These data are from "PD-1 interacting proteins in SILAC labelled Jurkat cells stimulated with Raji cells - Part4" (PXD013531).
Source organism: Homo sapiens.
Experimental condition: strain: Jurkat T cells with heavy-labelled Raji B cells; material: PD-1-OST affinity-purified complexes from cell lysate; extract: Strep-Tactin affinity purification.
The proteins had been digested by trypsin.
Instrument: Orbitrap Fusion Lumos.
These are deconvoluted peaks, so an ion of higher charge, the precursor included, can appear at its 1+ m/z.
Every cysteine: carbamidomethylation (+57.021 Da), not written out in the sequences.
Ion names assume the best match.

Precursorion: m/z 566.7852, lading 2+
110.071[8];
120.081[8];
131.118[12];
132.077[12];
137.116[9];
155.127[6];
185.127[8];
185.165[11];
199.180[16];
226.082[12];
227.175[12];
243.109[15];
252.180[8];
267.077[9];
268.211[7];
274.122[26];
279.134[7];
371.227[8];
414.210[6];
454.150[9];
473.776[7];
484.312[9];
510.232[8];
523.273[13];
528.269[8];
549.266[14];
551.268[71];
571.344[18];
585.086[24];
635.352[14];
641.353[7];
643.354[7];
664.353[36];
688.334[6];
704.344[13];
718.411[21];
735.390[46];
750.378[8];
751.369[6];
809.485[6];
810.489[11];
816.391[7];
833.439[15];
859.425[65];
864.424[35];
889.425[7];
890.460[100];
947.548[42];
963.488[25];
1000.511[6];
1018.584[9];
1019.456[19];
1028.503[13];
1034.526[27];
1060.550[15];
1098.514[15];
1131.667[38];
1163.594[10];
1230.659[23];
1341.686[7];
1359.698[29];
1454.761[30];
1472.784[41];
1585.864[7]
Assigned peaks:
120.081 immonium F
185.127 y1
226.082 b2-NH3
243.109 b2
371.227 y3
484.312 y4
571.344 y5
718.411 y6
833.439 y7
890.460 y8
1000.511 y9-H2O
Top hit: NQGDFSLSVR[Label:13C(6)15N(4)]
Match probability: 0.99
Mods: a heavy SILAC label on R10; Chemical formula: C41[13C]6H75N11[15N]4O17; Backbone bonds with an ion: 7 of 9; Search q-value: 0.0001; Protein: Tyrosine-protein phosphatase non-receptor type 6 (PTPN6, P29350); Protein's organism: Homo sapiens; Neutral mass: 1131.556 Da